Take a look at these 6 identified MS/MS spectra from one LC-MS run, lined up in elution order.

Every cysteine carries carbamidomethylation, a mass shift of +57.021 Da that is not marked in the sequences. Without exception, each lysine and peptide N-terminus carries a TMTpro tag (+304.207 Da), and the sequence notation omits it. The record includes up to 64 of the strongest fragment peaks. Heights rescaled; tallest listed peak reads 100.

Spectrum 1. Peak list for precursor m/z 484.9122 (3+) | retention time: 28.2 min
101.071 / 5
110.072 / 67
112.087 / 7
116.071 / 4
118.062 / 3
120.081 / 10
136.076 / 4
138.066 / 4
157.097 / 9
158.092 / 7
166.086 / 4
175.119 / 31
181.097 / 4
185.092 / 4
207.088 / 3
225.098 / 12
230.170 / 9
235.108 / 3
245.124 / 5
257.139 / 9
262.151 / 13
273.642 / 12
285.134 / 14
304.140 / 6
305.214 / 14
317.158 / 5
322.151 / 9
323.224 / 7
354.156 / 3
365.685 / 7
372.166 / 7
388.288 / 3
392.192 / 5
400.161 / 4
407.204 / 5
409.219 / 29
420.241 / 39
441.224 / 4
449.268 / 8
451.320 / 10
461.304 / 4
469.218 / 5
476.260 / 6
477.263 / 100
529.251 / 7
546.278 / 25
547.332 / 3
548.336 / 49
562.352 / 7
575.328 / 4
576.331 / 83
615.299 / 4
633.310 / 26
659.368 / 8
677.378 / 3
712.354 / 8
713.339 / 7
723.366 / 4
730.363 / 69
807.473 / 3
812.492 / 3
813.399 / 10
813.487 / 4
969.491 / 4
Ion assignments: [(175.12, "y1 +R"), (262.15, "y2 +S"), (409.22, "y3 +F"), (546.28, "y4 +H"), (273.64, "y4++"), (633.31, "y5 +S"), (317.16, "y5++"), (730.36, "y6 +P"), (365.69, "y6++"), (420.24, "b1 +N[Deamidated]"), (477.26, "b2 +G"), (576.33, "b3 +V"), (723.37, "b4 +M[Oxidation]"), (158.09, "y1-NH3"), (245.12, "y2-NH3"), (392.19, "y3-NH3"), (529.25, "y4-NH3"), (615.30, "y5-H2O"), (712.35, "y6-H2O"), (713.34, "y6-NH3"), (813.40, "y7-CH4SO"), (969.49, "y9-CH4SO"), (659.37, "b4-CH4SO"), (449.27, "a2"), (548.34, "a3"), (157.10, "int GV"), (185.09, "int PS"), (207.09, "int SH-H2O"), (225.10, "int SH"), (235.11, "int FS"), (257.14, "int HF-CO"), (285.13, "int HF"), (304.14, "int PSH-H2O"), (322.15, "int PSH"), (354.16, "int SHF-H2O"), (372.17, "int SHF"), (469.22, "int PSHF"), (110.07, "immonium H"), (112.09, "immonium R-NH3"), (120.08, "immonium F"), (305.21, "whole tag")]
Potential peptides:
* N[Deamidated]GVM[Oxidation]PSHFSR 0.99
Modifications: deamidation on N1 and oxidation on M4; Calculated monoisotopic mass: 1451.7152 Da; Share of listed intensity explained: 87%; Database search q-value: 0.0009

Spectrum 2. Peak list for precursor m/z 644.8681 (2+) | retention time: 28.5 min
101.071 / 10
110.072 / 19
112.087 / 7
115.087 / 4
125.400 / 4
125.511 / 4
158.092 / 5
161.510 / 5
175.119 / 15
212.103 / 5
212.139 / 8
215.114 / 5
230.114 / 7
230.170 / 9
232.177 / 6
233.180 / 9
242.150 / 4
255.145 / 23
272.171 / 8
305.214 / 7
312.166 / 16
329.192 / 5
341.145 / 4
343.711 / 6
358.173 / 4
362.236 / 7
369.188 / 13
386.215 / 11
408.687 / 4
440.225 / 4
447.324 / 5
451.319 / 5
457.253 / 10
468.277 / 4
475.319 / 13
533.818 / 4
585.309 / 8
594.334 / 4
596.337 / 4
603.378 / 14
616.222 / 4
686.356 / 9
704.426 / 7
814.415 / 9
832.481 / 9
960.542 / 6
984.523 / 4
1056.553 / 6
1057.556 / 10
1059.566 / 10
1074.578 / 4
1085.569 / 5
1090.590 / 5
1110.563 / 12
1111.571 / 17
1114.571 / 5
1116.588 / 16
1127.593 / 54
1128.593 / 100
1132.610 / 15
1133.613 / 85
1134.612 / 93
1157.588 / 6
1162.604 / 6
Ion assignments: [(175.12, "y1 +R"), (272.17, "y2 +P"), (329.19, "y3 +G"), (386.22, "y4 +G"), (457.25, "y5 +A"), (585.31, "y6 +Q"), (686.36, "y7 +T"), (814.42, "y8 +Q"), (362.24, "b1 +G"), (475.32, "b2 +L"), (603.38, "b3 +Q"), (704.43, "b4 +T"), (832.48, "b5 +Q"), (960.54, "b7 +AG"), (158.09, "y1-NH3"), (255.15, "y2-NH3"), (312.17, "y3-NH3"), (369.19, "y4-NH3"), (440.23, "y5-NH3"), (447.32, "a2"), (212.10, "int GGP"), (358.17, "int QTQ"), (101.07, "immonium Q"), (112.09, "immonium R-NH3"), (305.21, "whole tag")]
Potential peptides:
* GLQTQAGGPR 0.99
Modifications: only the fixed ones; Calculated monoisotopic mass: 1287.7220 Da; Share of listed intensity explained: 29%; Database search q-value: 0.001; Peptide ends: one end was not made by the enzyme

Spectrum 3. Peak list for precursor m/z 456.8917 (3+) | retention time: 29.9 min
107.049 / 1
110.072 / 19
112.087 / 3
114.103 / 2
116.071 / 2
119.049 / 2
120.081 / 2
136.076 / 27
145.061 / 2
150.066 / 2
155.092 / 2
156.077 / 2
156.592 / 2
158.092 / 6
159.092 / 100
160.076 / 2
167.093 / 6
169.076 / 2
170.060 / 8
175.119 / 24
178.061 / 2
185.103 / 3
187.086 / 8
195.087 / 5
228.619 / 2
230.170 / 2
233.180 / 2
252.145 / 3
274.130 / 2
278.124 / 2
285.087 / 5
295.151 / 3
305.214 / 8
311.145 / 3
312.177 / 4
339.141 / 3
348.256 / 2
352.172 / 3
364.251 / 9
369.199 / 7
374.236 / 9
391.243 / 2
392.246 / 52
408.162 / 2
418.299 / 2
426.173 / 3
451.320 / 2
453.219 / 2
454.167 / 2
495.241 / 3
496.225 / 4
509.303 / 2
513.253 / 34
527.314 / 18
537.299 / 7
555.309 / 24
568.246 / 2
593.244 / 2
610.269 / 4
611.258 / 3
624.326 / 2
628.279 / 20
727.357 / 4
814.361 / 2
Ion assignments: [(175.12, "y1 +R"), (312.18, "y2 +H"), (156.59, "y2++"), (369.20, "y3 +G"), (185.10, "y3++"), (228.62, "y4++ +S"), (513.25, "y5 +G"), (628.28, "y6 +D"), (814.36, "y7 +W"), (392.25, "b1 +S"), (555.31, "b2 +Y"), (158.09, "y1-NH3"), (295.15, "y2-NH3"), (352.17, "y3-NH3"), (495.24, "y5-H2O"), (496.23, "y5-NH3"), (610.27, "y6-H2O"), (611.26, "y6-NH3"), (537.30, "b2-H2O"), (364.25, "a1"), (527.31, "a2"), (145.06, "int GS"), (167.09, "int GH-CO"), (195.09, "int GH"), (339.14, "int GSGH"), (110.07, "immonium H"), (112.09, "immonium R-NH3"), (136.08, "immonium Y"), (159.09, "immonium W"), (305.21, "whole tag")]
Potential peptides:
* SYWDGSGHR 0.99
Modifications: only the fixed ones; Calculated monoisotopic mass: 1367.6543 Da; Share of listed intensity explained: 82%; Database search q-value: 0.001; Peptide ends: one end was not made by the enzyme

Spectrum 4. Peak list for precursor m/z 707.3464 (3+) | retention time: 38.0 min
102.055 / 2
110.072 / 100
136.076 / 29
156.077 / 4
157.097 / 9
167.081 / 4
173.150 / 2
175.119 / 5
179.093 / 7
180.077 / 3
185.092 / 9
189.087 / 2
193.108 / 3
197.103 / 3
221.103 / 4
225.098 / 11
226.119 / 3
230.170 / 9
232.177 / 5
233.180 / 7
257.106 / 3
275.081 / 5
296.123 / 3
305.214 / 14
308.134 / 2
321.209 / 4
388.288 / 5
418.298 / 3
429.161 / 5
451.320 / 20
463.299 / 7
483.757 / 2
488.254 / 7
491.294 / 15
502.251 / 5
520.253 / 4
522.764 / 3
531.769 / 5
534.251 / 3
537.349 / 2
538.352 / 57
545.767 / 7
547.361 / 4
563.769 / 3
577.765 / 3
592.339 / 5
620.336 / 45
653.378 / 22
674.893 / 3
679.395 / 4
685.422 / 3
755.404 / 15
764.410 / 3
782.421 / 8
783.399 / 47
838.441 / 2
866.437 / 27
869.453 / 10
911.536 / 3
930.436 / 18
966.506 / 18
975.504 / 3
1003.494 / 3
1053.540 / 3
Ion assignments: [(451.32, "y1 +K"), (538.35, "y2 +S"), (653.38, "y3 +N[Deamidated]"), (782.42, "y4 +E"), (869.45, "y5 +S"), (966.51, "y6 +P"), (483.76, "y6++"), (1053.54, "y7 +S"), (491.29, "b1 +W"), (620.34, "b2 +E"), (783.40, "b3 +Y"), (930.44, "b4 +M[Oxidation]"), (534.25, "b5++ +H"), (577.77, "b6++ +S"), (764.41, "y4-H2O"), (866.44, "b4-CH4SO"), (1003.49, "b5-CH4SO"), (463.30, "a1"), (592.34, "a2"), (755.40, "a3"), (157.10, "int SP-CO"), (167.08, "int SP-H2O"), (185.09, "int SP"), (197.10, "int HS-CO"), (225.10, "int HS"), (429.16, "int PSEN[Deamidated]"), (102.06, "immonium E"), (110.07, "immonium H"), (136.08, "immonium Y"), (305.21, "whole tag")]
Potential peptides:
* WEYM[Oxidation]HSPSEN[Deamidated]SK 0.99
Modifications: oxidation on M4 and deamidation on N10; Calculated monoisotopic mass: 2119.0178 Da; Share of listed intensity explained: 79%; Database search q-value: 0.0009

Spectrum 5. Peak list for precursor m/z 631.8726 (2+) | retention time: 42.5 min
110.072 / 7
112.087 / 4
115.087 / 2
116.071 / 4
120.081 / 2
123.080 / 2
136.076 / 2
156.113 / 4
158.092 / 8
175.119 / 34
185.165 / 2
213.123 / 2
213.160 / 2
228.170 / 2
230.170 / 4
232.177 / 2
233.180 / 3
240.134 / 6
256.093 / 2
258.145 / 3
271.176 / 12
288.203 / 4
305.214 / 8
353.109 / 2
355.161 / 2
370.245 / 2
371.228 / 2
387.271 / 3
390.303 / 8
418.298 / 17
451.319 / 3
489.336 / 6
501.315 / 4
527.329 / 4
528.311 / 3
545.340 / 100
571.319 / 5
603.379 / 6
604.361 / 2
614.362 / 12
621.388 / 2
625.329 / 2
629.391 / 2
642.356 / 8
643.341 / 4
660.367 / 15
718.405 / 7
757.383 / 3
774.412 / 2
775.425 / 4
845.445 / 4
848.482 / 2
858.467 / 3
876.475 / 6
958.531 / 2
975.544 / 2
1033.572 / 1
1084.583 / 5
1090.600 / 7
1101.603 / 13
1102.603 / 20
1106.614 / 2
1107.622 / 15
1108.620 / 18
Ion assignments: [(175.12, "y1 +R"), (288.20, "y2 +L"), (387.27, "y3 +V"), (545.34, "y5 +GT"), (660.37, "y6 +N[Deamidated]"), (774.41, "y7 +N"), (845.45, "y8 +A"), (418.30, "b1 +L"), (489.34, "b2 +A"), (603.38, "b3 +N"), (718.41, "b4 +N[Deamidated]"), (775.43, "b5 +G"), (876.48, "b6 +T"), (975.54, "b7 +V"), (158.09, "y1-NH3"), (271.18, "y2-NH3"), (370.25, "y3-NH3"), (527.33, "y5-H2O"), (528.31, "y5-NH3"), (642.36, "y6-H2O"), (643.34, "y6-NH3"), (757.38, "y7-NH3"), (858.47, "b6-H2O"), (390.30, "a1"), (848.48, "a6"), (185.17, "int VL-CO"), (213.16, "int VL"), (240.13, "int GTV-H2O"), (258.15, "int GTV"), (371.23, "int GTVL"), (112.09, "immonium R-NH3"), (305.21, "whole tag")]
Potential peptides:
* LANN[Deamidated]GTVLR 0.99
Modifications: deamidation on N4; Calculated monoisotopic mass: 1261.7315 Da; Share of listed intensity explained: 65%; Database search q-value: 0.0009

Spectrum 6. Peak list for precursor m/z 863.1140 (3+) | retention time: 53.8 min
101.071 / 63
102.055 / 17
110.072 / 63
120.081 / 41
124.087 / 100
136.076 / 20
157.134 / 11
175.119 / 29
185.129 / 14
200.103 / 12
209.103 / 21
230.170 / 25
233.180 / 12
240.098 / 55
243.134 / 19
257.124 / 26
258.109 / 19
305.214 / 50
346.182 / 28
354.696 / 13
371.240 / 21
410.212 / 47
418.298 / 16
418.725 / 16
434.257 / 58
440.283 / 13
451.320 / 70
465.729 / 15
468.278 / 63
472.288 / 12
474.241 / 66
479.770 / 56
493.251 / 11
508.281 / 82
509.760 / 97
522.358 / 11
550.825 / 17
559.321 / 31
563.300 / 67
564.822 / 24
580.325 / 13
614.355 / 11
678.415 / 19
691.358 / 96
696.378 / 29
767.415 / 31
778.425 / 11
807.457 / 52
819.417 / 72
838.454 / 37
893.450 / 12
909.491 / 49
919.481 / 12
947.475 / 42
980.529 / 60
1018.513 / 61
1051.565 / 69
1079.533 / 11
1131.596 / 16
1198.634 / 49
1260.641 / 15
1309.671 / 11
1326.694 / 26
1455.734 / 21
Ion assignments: [(175.12, "y1 +R"), (371.24, "y3 +PV"), (472.29, "y4 +T"), (559.32, "y5 +S"), (696.38, "y6 +H"), (767.42, "y7 +A"), (838.45, "y8 +A"), (909.49, "y9 +A"), (980.53, "y10 +A"), (1051.57, "y11 +A"), (1198.63, "y12 +F"), (1326.69, "y13 +Q"), (1455.73, "y14 +E"), (434.26, "b1 +E"), (563.30, "b2 +E"), (691.36, "b3 +Q"), (819.42, "b4 +Q"), (947.48, "b5 +Q"), (1018.51, "b6 +A"), (1131.60, "b7 +L"), (1260.64, "b8 +E"), (1309.67, "y13-NH3"), (919.48, "a5"), (157.13, "int AL-CO"), (185.13, "int AL"), (200.10, "int QA"), (209.10, "int AH"), (240.10, "int EQ-H2O"), (243.13, "int LE"), (257.12, "int QQ"), (258.11, "int EQ"), (101.07, "immonium Q"), (102.06, "immonium E"), (110.07, "immonium H"), (120.08, "immonium F"), (305.21, "whole tag")]
Potential peptides:
* EEQQQALEQFAAAAAHSTPVR isolated at M+1 0.99
Modifications: only the fixed ones; Calculated monoisotopic mass: 2585.3159 Da; Share of listed intensity explained: 59%; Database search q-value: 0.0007

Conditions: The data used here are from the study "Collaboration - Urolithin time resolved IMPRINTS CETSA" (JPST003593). The sample was taken from Homo sapiens. Time-resolved IMPRINTS-CETSA was used to profile changes in protein thermal stability and abundance in HEK293 cells treated with urolithin. Cells from three biological replicates treated with DMSO or urolithin for 30 min, 2 h, 6 h and 12 h were heated and multiplexed with TMT16 labels, and each multiplex was fractionated before LC-MS. Enzyme used for proteolysis: trypsin. Mass spectrometer: Q Exactive. Fragmentation method: HCD.